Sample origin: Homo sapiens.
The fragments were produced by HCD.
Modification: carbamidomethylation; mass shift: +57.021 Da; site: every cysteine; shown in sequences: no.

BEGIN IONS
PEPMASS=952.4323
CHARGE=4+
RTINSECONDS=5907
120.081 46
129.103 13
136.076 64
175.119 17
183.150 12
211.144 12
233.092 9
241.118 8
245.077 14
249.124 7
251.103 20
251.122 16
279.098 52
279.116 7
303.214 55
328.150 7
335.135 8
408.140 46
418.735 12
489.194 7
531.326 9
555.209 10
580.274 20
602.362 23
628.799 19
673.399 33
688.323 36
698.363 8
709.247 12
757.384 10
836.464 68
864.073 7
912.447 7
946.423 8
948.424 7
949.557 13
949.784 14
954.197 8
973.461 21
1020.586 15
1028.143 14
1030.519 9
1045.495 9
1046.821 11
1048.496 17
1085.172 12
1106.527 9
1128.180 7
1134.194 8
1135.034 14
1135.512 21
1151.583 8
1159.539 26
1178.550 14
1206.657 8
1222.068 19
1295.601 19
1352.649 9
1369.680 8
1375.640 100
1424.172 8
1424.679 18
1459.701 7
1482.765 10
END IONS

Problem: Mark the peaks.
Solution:
y1 +R 175.119
y2 +K 303.214
y4 +LD 531.326
y5 +A 602.362
y6 +A 673.399
y7 +Y 836.464
y7 2+ 418.735
y8 +I 949.557
y9 +A 1020.586
y11 +AD 1206.657
y19 2+ 1106.527
y20 2+ +G 1135.034
y21 2+ +S 1178.550
y22 2+ +S 1222.068
y23 2+ +F 1295.601
y23 3+ 864.073
y26 2+ +GSL 1424.172
y26 3+ 949.784
y27 2+ +A 1459.701
y27 3+ 973.461
y29 3+ +GY 1046.821
b2 +YD 279.098
b3 +E 408.140
b4 +F 555.209
b6-NH3 709.247
a2 251.103
internal DE 245.077
internal NGY 335.135
immonium F 120.081
immonium Y 136.076
y26 2+ isotope 1424.679

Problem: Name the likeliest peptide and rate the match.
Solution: YDEFNGYAGSLFSSGPYEKDDEEADAIYAALDKR (0.99)

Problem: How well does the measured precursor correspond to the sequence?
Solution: m/z calculated: 952.4300. Resulting error: +2.5 ppm.

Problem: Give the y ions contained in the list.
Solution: y1, y2, y4, y5, y6, y7, y8, y9, y11, y19, y20, y21, y22, y23, y26, y27 and y29.

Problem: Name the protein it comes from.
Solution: Pre-mRNA-processing factor 6 (PRPF6, O94906), residues 78 to 111.